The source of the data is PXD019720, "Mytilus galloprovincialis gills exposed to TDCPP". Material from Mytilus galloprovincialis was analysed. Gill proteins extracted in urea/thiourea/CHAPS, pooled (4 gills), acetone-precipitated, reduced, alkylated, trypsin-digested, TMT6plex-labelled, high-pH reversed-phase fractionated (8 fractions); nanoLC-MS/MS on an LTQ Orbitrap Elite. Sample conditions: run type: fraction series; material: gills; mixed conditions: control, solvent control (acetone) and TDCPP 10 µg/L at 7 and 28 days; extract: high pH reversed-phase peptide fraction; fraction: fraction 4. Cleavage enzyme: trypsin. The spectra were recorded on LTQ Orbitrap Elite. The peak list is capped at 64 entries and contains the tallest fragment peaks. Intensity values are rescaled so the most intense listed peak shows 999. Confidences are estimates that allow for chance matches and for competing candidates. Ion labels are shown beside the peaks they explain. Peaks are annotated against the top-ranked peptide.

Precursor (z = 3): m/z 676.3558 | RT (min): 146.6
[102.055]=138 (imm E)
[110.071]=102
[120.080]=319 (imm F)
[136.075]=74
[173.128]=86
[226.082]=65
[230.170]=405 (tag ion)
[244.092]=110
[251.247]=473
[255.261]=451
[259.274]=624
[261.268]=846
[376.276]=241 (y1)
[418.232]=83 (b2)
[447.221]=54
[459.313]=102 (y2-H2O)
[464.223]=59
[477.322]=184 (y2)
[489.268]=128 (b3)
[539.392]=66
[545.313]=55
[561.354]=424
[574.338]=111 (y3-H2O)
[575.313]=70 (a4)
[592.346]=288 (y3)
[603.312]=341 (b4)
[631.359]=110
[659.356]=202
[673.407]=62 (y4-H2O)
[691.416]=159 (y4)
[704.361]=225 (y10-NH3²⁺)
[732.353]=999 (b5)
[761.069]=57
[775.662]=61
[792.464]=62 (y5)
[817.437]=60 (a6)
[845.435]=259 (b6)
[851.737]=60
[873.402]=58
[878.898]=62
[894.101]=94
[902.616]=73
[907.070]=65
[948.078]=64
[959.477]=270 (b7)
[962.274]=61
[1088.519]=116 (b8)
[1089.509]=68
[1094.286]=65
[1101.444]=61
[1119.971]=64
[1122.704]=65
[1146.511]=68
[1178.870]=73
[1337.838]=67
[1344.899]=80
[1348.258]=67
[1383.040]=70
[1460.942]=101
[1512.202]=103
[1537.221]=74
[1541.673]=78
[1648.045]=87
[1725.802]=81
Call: [TMT6plex]-GMANELNEFTVDTK[TMT6plex]
How sure: 99%
Mods: a TMT 6/10/11-plex tag on the N-terminus and a TMT 6/10/11-plex tag on K14 | Formula: C82[13C]8H145N19[15N]2O29S | Calculated monoisotopic mass: 2026.0447 Da | Share of listed intensity explained: 45% | Bond coverage: 12 of 13 | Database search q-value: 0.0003 | From protein: Calponin-homology (CH) domain-containing protein (MGAL_10B092334B, A0A8B6CEG0) | Location: 2171-2184 | Species: Mytilus galloprovincialis | Measured neutral mass: 2026.046 Da | Order taken from the database: G1-M2